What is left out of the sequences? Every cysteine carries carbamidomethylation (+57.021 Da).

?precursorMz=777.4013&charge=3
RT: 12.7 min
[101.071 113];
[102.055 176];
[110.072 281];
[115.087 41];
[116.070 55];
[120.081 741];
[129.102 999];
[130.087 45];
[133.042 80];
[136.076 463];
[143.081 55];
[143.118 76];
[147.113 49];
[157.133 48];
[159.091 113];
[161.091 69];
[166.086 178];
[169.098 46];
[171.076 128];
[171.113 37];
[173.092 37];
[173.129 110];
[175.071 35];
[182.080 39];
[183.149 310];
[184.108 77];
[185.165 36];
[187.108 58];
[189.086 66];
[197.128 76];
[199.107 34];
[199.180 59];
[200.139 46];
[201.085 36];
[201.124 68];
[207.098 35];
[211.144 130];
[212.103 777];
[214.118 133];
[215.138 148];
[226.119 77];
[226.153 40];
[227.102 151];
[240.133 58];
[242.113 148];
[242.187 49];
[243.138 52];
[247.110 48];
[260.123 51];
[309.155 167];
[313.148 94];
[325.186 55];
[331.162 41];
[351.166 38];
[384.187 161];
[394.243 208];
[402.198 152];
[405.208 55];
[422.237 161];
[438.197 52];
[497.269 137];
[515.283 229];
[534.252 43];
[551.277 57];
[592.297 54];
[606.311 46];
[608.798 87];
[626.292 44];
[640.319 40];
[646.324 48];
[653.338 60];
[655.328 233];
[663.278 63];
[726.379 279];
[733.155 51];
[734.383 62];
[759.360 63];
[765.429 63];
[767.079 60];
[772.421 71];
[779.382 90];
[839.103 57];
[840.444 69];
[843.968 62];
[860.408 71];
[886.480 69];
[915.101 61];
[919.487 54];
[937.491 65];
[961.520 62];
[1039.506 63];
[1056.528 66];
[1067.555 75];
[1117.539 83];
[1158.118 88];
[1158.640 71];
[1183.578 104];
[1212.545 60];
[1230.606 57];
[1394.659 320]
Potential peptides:
1) STAAALPNPIPNPEICYNKLF - 0.90
Modifications: only the fixed ones; Molecular formula: C106H164N26O31S; Theoretical neutral mass: 2329.1777 Da; Explained intensity: 39%; Taxon: Mus musculus; Neutral mass: 2329.182 Da; Order taken from the database: S1-T2, P7-N8, P9-I10, P11-N12, P13-L20
Interpreted peaks: y1 at 166.086, y9 at 1183.578, y9 2+ at 592.297, y11 at 1394.659, b2 at 189.086, b3 at 260.123, b4 at 331.162, b5 at 402.198, b6 at 515.283, b8 at 726.379, y10-H2O 2+ at 640.319, b2-H2O at 171.076, b3-H2O at 242.113, b4-H2O at 313.148, b5-H2O at 384.187, b6-H2O at 497.269, b10-NH3 at 919.487, a2 at 161.091, int. AAA at 214.118, int. PNP at 309.155, int. LPN at 325.186, int. LPNP at 422.237, int. PNPE at 438.197, int. PEICY at 663.278, imm. E at 102.055, imm. F at 120.081, imm. C(cam) at 133.042, imm. Y at 136.076

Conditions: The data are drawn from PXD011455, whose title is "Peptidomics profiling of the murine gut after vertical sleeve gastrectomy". The biological source of the sample is Mus musculus. Conditions of this sample: extract: 80% acetonitrile supernatant, HLB solid phase extraction, reduced and alkylated peptides. These peptides were analyzed without prior protease digestion. Instrument for these spectra: Q Exactive.